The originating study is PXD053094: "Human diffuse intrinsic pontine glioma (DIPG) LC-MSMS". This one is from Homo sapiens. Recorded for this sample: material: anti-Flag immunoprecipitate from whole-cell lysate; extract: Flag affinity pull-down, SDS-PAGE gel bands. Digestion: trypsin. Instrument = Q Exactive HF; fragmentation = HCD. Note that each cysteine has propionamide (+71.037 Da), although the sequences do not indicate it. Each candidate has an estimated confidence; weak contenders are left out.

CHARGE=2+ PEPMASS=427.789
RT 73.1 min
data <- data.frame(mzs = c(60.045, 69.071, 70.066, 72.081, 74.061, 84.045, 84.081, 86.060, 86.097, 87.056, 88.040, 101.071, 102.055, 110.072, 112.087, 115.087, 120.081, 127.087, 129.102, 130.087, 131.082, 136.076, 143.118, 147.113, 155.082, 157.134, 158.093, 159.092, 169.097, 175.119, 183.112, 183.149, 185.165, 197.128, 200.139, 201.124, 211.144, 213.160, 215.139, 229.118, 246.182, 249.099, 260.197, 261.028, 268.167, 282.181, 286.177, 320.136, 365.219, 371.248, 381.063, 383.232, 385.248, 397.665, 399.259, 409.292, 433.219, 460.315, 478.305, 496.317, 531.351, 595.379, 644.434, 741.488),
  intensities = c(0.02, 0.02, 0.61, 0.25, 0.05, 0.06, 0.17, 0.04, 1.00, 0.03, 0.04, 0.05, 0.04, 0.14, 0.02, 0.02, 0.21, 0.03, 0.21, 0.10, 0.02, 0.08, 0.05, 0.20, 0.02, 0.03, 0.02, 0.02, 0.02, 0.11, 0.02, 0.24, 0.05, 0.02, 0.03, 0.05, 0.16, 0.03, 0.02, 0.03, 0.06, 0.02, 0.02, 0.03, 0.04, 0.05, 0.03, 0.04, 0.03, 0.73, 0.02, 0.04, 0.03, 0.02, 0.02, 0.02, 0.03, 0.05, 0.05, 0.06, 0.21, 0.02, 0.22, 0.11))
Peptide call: LPLATIVK
Posterior probability: 99%
Chemical formula: C41H75N9O10
Bond coverage: 7 of 7
Protein match: Metastasis-associated protein MTA2 (MTA2, O94776)
Residues: 515-522
Species: Homo sapiens
Precursor neutral mass: 853.563 Da
Explained peaks:
70.066 → imm P
72.081 → imm V
74.061 → imm T
84.081 → imm K-NH3
86.097 → imm L/I
129.102 → y1-H2O+
130.087 → y1-NH3+
147.113 → y1+
183.149 → a2+
185.165 → int(IV-CO)
197.128 → int(TI-H2O)
211.144 → b2+
213.160 → int(IV)
215.139 → int(TI)
246.182 → y2+
268.167 → int(LAT-H2O)
282.181 → int(PLA)
286.177 → int(LAT)
371.248 → y7++
383.232 → int(PLAT)
385.248 → int(ATIV)
399.259 → int(LATI)
460.315 → y4+
478.305 → b5-H2O+
496.317 → b5+
531.351 → y5+
595.379 → int(PLATIV)
644.434 → y6+
741.488 → y7+